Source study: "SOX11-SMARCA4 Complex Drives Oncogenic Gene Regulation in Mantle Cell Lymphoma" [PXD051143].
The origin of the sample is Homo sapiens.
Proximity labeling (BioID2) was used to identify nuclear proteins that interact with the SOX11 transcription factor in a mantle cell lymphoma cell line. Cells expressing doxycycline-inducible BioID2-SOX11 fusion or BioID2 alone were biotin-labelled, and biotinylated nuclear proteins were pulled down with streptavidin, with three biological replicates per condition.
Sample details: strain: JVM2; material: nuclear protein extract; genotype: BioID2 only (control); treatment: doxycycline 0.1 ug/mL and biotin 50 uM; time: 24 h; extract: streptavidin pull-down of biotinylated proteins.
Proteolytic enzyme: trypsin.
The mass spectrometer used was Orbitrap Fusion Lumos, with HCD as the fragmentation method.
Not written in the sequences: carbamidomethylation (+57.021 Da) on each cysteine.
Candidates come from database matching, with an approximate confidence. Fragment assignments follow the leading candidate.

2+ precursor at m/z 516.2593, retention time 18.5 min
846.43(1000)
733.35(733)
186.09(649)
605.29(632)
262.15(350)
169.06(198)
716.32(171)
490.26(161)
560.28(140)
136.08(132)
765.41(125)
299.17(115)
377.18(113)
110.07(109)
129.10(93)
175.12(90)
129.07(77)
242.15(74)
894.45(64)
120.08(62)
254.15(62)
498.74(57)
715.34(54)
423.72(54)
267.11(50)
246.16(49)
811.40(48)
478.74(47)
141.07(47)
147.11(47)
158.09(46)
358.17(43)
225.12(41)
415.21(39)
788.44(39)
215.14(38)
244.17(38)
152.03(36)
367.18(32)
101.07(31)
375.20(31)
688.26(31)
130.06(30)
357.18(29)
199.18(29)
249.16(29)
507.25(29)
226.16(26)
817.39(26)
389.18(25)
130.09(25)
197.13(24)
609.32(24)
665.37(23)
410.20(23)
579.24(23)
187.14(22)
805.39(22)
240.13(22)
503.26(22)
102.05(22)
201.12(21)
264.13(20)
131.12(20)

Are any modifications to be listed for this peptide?
No modification to report.

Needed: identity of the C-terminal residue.
R, that is, arginine.

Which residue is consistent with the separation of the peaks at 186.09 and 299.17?
The spacing of 113.08 matches leucine or isoleucine (L/I), whose residue mass is 113.08.

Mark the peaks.
175.12 = y1 +R; 262.15 = y2 +S; 377.18 = y3 +D; 490.26 = y4 +L; 605.29 = y5 +D; 733.35 = y6 +Q; 367.18 = y6(2+); 846.43 = y7 +L; 423.72 = y7(2+); 186.09 = b2 +GQ; 299.17 = b3 +L; 715.34 = y6-H2O; 716.32 = y6-NH3; 358.17 = y6-H2O(2+); 415.21 = y7-NH3(2+); 478.74 = y8-H2O(2+); 169.06 = b2-NH3; 410.20 = b4-NH3; 158.09 = a2; 507.25 = precursor-H2O(2+); 242.15 = internal QL; 357.18 = internal LQD; 101.07 = imm(Q)

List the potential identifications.
GQLQDLDSR
Estimated confidence: firm, 99%

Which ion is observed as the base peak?
That's y7 at m/z 846.43, in other words the last 7 residues (LQDLDSR), charge 1+.